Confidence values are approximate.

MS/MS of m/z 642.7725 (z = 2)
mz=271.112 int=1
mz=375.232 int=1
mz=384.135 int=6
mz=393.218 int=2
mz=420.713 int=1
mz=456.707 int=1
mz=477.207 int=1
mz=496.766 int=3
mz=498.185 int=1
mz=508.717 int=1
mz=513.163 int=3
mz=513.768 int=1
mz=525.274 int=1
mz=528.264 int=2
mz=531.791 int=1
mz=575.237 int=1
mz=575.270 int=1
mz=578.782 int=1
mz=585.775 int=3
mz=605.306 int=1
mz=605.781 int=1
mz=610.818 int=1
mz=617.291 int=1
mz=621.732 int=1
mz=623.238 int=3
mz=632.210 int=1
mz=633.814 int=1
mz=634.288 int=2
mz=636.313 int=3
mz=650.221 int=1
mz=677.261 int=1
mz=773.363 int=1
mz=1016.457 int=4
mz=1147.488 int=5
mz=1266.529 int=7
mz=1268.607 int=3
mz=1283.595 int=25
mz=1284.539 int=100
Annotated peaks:
y3: 375.23
y8: 1016.46
y8(2+): 508.72
y9: 1147.49
b3: 384.14
parent: 1284.54
Top hit: HMDEHMELSR (probable, 90%)
Modified residues: none
Theoretical neutral mass: 1283.5387 Da
Intensity explained: 59%
Bond coverage: 4 of 9
Source protein: Glycosyl transferase family 2 (Amuc_2093, B2UPM4)
Location: 149-158
Protein's organism: Akkermansia muciniphila
Stretches of unproven order: E4-E7, L8-R10

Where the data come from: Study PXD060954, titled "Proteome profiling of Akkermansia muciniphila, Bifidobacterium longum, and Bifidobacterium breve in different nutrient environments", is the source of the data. Sample source (organism): Akkermansia muciniphila ATCC BAA-835. Protease: trypsin. Note that the instrument was timsTOF Pro.